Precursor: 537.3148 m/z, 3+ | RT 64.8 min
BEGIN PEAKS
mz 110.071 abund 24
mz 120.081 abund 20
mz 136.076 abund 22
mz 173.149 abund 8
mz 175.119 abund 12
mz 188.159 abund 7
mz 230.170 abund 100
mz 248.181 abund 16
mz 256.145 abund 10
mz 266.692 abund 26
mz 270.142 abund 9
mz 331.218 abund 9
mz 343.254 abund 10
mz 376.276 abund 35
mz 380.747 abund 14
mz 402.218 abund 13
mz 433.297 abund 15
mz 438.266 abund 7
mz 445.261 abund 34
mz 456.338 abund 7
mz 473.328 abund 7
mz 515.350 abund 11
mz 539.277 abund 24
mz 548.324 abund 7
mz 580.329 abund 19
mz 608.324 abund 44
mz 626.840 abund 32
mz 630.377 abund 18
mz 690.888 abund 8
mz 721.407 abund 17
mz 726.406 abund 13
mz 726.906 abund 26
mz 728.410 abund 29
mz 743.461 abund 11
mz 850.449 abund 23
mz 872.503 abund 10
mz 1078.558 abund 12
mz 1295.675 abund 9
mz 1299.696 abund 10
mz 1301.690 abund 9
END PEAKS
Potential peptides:
  [+229.1629]-TNYLELDRK[+229.1629] (confident)
PTMs: a TMT 6/10/11-plex tag on the N-terminus and a TMT 6/10/11-plex tag on K9
Chemical formula: C66[13C]8H122N16[15N]2O21
Calculated mass: 1608.9241 Da
Precursor error: -0.9 ppm
Bond coverage: 7 of 8
From protein: Syntaxin-binding protein 3 (Stxbp3, Q60770)
Species: Mus musculus
Precursor neutral mass: 1608.923 Da
Residues the ladder does not order: L6-D7
Explained peaks: 136.076 immonium Y, 230.170 whole tag, 266.692 y2++, 331.218 b1, 376.276 y1, 380.747 y4++, 445.261 b2, 515.350 y2-NH3, 580.329 a3, 608.324 b3, 630.377 y3-NH3, 721.407 b4, 743.461 y4-NH3, 850.449 b5, 872.503 y5-NH3, 1078.558 b7

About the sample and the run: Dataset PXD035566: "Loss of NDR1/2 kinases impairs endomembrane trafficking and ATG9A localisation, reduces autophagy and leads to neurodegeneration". Derived from Mus musculus. The sample: strain: C57BL/6J background; material: hippocampus; time: postnatal day 20; extract: total proteome (phospho-enrichment flow-through), high-pH reversed-phase fraction; tmt mix: 5 control and 5 Ndr1/2 double knockout hippocampi; fraction: high-pH fraction 4. The digest was prepared with trypsin. Recorded with HCD fragmentation (instrument: Orbitrap Eclipse).